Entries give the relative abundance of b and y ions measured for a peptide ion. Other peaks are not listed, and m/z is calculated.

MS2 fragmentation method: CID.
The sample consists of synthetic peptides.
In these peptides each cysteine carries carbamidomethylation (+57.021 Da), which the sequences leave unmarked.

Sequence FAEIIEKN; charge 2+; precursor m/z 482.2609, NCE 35
219.1128;52 [b2],261.1557;27 [y2],348.1554;30 [b3],373.2082;9 [y6^2+],390.1983;36 [y3],
408.7267;48 [y7^2+],416.2342;39 [b7^2+],461.2395;100 [b4],503.2824;73 [y4],574.3235;24 [b5],
616.3665;42 [y5],703.3661;48 [b6],745.4091;70 [y6],816.4462;18 [y7],831.4611;45 [b7]

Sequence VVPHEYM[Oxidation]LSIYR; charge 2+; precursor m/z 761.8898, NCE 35
614.2950;3 [y9^2+],662.8214;100 [y10^2+],712.3556;2 [y11^2+],725.3617;2 [b6],961.4811;2 [y7],
1090.5238;3 [y8],1227.5826;1 [y9],1324.6354;3 [y10]

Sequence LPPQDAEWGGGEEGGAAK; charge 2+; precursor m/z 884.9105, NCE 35
403.2299;3 [y5],436.2554;2 [b4],509.7331;1 [y11^2+],532.2725;4 [y6],551.2824;5 [b5],
622.3195;3 [b6],661.3151;2 [y7],667.2864;1 [y14^2+],718.3366;3 [y8],731.3157;1 [y15^2+],
751.3621;11 [b7],775.3581;9 [y9],779.8420;44 [y16^2+],828.3685;100 [y17^2+],832.3795;20 [y10],
937.4414;7 [b8],994.4629;3 [b9],1018.4589;19 [y11],1051.4844;2 [b10],1147.5015;8 [y12],
1218.5386;15 [y13],1237.5483;2 [b12],1333.5656;7 [y14],1366.5909;3 [b13],1551.6710;2 [b16],
1558.6769;26 [y16],1622.7081;2 [b17]

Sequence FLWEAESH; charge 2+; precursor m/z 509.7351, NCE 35
243.1088;3 [y2],261.1598;27 [b2],372.1514;3 [y3],379.6588;14 [y6^2+],436.2009;5 [y7^2+],
443.1885;12 [y4],447.2391;9 [b3],572.2311;18 [y5],576.2817;8 [b4],758.3104;100 [y6],
776.3614;2 [b6],871.3945;2 [y7]

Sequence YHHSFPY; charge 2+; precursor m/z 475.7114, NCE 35
182.0812;4 [y1],279.1339;100 [y2],301.1295;4 [b2],336.6481;2 [b5^2+],385.1745;44 [b6^2+],
394.1797;2 [y6^2+],426.2024;5 [y3],438.1884;4 [b3],525.2205;4 [b4],650.2933;3 [y5],
672.2889;56 [b5],769.3416;2 [b6],787.3522;2 [y6]

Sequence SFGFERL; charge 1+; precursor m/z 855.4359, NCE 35
288.2030;28 [y2],292.1292;10 [b3],417.2456;5 [y3],439.1976;6 [b4],564.3140;4 [y4],
568.2402;12 [b5],621.3355;16 [y5],724.3413;100 [b6],768.4039;5 [y6]

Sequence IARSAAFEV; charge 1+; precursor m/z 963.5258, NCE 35
341.2296;8 [b3],428.2616;5 [b4],499.2987;3 [b5],570.3358;5 [b6],717.4042;19 [b7],
779.4046;14 [y7],846.4468;100 [b8],850.4418;5 [y8]

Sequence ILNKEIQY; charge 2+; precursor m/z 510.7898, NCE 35
182.0812;29 [y1],227.1754;34 [b2],310.1397;16 [y2],341.2183;5 [b3],356.2236;5 [b6^2+],
397.7058;7 [y6^2+],420.2529;77 [b7^2+],423.2238;4 [y3],454.2478;6 [y7^2+],469.3133;5 [b4],
552.2664;3 [y4],598.3559;7 [b5],680.3614;8 [y5],711.4399;41 [b6],794.4043;100 [y6],
839.4985;91 [b7],907.4883;8 [y7]

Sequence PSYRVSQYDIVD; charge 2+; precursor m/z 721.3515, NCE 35
233.1132;4 [y2],346.1973;2 [y3],461.2242;2 [y4],491.2431;7 [b8^2+],504.2565;5 [b4],
548.7565;100 [b9^2+],603.3250;7 [b5],605.2986;82 [b10^2+],624.2875;3 [y5],654.8328;76 [b11^2+],
672.8251;4 [y11^2+],690.3569;9 [b6],818.4155;10 [b7],839.3781;2 [y7],981.4789;10 [b8],
1096.5059;19 [b9],1209.5898;24 [b10]